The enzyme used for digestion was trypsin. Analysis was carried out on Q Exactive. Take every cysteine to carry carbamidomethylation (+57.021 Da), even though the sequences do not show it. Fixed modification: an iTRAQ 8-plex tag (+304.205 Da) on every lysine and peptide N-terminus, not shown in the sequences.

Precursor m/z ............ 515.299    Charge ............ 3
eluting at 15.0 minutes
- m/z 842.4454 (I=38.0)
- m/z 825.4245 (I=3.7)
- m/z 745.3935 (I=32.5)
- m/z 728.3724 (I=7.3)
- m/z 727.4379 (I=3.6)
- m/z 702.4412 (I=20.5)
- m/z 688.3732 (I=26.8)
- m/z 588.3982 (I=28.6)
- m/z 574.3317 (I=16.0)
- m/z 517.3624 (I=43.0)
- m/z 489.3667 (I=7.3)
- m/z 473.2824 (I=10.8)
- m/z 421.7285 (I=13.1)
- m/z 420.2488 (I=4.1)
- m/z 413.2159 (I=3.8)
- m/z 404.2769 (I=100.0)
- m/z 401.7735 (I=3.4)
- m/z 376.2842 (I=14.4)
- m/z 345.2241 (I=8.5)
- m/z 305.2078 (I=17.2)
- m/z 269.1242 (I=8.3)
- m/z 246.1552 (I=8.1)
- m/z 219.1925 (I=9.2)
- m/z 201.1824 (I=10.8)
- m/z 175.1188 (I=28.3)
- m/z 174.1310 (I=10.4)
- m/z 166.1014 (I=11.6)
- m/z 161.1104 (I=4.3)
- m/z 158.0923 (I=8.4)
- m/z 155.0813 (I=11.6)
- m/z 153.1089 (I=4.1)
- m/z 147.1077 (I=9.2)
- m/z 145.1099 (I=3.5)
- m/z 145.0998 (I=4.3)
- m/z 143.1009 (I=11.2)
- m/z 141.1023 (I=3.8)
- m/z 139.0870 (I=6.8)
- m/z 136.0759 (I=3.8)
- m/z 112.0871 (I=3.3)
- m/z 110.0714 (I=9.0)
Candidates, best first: no reliable match
Measured neutral mass: 1542.875 Da